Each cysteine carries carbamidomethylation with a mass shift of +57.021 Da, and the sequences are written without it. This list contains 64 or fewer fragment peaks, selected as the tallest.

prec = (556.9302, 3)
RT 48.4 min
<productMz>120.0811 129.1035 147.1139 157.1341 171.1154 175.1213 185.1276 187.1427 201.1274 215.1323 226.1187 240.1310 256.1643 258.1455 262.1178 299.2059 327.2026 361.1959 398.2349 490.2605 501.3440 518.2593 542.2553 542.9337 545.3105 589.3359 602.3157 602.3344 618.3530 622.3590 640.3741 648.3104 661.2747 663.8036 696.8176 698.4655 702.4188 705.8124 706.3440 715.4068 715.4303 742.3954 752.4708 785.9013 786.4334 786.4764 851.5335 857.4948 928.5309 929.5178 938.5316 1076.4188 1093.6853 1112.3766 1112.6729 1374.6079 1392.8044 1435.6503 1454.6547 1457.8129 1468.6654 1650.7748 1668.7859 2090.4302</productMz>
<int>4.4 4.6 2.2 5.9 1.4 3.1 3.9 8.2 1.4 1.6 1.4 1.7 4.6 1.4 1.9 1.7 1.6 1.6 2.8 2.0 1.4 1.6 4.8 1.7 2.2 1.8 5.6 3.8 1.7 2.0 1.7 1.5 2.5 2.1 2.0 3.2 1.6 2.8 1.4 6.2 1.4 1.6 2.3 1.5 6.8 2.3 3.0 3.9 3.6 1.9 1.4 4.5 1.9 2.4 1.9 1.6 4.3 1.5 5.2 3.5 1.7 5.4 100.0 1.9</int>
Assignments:
m/z 175.1213: y1 +R
m/z 663.8036: y11^2+
m/z 1454.6547: y12 +Q
m/z 187.1427: a2
m/z 1668.7859: p
Peptide matches:
* TLQEVTQLSQEAQR with a calcium ion in place of two protons (+37.947 Da) (unlocalised): 20%
* DCSEINCM[Oxidation]IRVKK: 5%
* something else: 75%
Observed mass: 1667.769 Da

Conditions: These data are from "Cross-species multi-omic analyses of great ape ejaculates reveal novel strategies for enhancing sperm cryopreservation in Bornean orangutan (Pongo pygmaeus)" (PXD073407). The study's record names Pan troglodytes and Pongo pygmaeus. Recorded for this sample: material: sperm cells. Proteolysis: trypsin. The instrument in this experiment was Orbitrap Fusion.